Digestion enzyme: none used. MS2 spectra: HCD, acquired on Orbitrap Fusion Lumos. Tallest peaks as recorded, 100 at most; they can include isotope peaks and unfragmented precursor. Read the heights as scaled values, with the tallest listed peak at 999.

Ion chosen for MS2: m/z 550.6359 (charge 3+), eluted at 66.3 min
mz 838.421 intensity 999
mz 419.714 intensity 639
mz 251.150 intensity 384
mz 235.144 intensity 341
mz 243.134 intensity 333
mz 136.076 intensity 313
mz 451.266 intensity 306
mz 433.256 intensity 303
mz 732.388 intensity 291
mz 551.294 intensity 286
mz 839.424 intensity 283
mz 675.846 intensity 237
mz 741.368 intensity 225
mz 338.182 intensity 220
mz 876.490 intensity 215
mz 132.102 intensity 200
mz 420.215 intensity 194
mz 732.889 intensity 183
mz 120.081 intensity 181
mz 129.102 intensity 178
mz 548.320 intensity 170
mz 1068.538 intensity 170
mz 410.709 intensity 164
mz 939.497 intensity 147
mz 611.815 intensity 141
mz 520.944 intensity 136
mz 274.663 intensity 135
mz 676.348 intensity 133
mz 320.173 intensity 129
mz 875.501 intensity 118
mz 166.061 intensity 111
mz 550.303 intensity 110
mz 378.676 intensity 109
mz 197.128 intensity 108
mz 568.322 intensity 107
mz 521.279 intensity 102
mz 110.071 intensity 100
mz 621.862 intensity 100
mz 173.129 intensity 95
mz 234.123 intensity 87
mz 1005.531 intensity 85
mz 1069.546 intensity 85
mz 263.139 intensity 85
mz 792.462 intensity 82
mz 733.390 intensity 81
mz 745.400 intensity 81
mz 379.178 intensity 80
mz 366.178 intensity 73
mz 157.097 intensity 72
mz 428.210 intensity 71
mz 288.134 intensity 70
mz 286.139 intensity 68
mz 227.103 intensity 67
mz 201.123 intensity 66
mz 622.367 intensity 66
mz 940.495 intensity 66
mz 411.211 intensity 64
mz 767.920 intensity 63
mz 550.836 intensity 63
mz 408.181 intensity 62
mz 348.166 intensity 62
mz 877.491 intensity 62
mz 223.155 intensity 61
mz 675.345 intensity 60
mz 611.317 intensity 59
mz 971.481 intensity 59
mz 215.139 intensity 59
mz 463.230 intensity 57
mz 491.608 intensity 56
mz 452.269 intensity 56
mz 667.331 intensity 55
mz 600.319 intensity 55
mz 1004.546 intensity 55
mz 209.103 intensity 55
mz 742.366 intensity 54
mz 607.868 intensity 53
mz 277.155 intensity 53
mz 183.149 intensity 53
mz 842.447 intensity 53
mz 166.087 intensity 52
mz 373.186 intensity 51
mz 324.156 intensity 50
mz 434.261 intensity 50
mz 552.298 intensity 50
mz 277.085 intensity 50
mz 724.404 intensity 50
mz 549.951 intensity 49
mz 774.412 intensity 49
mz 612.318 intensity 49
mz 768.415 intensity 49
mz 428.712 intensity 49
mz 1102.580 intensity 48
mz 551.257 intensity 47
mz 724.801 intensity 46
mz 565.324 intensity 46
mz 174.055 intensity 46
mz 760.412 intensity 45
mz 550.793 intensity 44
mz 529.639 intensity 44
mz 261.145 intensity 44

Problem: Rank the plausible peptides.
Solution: IHSLPPEGKLGIM[+15.9949]EL
Match probability: 99%

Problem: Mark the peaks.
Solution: 110.071 is imm. H, 132.102 is y1+, 223.155 is a2+, 243.134 is y2-H2O+, 251.150 is b2+, 261.145 is y2+, 274.663 is b5++, 320.173 is b3-H2O+, 324.156 is internal PPE, 338.182 is b3+, 408.181 is y3+, 433.256 is b4-H2O+, 434.261 is b4-H2O+ isotope, 451.266 is b4+, 452.269 is b4+ isotope, 548.320 is b5+, 565.324 is b11++, 568.322 is y11-CH4SO++, 600.319 is y11++, 621.862 is b12++, 622.367 is b12++ isotope, 774.412 is b7+, 876.490 is y8+, 877.491 is y8+ isotope, 1005.531 is y9+, 1102.580 is y10+

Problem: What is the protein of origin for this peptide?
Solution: Cytochrome c oxidase subunit 8A, mitochondrial (COX8A, P10176), residues 26 to 40.

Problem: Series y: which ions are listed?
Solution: y1, y2, y3, y8, y9, y10 and y11.

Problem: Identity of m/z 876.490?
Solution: What appears at m/z 876.490 is y8+, namely the last 8 residues (GKLGIMEL), charge 1+.

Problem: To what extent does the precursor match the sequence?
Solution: Calc. m/z 550.6359, error 0.0 ppm.